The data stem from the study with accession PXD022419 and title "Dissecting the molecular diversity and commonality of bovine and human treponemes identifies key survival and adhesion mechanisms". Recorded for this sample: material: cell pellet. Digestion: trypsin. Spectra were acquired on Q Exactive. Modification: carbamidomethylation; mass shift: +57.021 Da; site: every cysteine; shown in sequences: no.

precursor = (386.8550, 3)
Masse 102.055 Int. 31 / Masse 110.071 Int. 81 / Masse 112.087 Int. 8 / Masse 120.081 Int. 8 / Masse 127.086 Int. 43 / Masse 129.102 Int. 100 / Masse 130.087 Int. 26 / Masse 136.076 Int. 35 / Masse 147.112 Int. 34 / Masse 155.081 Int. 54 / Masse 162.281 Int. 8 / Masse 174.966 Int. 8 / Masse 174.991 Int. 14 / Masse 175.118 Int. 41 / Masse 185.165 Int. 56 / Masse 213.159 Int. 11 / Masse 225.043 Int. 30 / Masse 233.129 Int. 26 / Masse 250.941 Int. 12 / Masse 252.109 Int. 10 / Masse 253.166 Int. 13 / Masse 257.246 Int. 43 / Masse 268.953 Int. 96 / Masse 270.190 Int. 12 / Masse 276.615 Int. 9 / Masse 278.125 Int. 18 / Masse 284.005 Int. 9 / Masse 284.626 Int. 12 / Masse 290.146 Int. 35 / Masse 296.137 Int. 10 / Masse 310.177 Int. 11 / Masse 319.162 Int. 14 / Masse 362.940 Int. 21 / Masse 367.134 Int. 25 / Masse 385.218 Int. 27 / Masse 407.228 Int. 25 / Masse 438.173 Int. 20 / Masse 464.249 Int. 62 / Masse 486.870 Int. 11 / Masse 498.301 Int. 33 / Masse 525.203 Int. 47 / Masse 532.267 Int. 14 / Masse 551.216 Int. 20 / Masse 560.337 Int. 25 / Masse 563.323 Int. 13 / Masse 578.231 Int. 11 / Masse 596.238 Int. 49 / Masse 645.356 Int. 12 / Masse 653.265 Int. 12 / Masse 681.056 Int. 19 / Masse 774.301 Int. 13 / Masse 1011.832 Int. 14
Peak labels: 147.11 y1 +K, 310.18 y2 +Y, 407.23 y3 +P, 464.25 y4 +G, 563.32 y5 +V, 296.14 b3 +SAH, 525.20 b5 +ND, 596.24 b6 +A, 129.10 y1-H2O, 130.09 y1-NH3, 278.13 b3-H2O, 578.23 b6-H2O, 367.13 internal HND, 438.17 internal AHND, 110.07 imm H, 136.08 imm Y
Assignment: SAHNDAVGPYK - 99%
Modified residues: none; Calculated mass: 1157.5465 Da; Explained intensity: 41%; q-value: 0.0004; Protein match: Glutamate dehydrogenase (gluD, A0A0B7GUB4); Observed mass: 1157.543 Da